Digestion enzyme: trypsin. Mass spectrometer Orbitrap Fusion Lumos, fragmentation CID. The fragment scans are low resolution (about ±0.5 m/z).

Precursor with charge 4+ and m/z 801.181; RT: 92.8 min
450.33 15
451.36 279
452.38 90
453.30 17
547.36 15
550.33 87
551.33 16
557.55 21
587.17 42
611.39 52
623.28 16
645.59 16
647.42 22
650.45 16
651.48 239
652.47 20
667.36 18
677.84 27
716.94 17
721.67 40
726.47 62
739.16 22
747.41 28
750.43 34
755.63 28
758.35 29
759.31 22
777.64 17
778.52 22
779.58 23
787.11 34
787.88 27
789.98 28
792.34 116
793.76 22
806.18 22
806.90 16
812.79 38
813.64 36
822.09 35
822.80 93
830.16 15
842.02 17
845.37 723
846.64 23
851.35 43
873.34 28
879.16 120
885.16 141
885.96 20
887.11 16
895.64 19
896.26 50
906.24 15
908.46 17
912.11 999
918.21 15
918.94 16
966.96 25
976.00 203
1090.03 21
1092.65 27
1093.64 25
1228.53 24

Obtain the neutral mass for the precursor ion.
Using (m/z − 1.00728) × 4, the mass is 3200.695 Da.

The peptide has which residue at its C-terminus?
It is lysine (K).

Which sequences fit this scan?
(+304.21)-FDGSENRPFSPSPLNNISSTVTVK(+304.21) 0.99

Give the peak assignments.
451.36 -> y1, 651.48 -> y3, 879.16 -> y22³⁺, 550.33 -> y2, 677.84 -> b9²⁺, 652.47 -> y3 13C, 551.33 -> y2 13C

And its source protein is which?
Telomere-associated protein RIF1 (RIF1, Q5UIP0), residues 1227 to 1250.

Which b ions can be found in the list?
b9.

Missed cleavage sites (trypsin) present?
None were missed.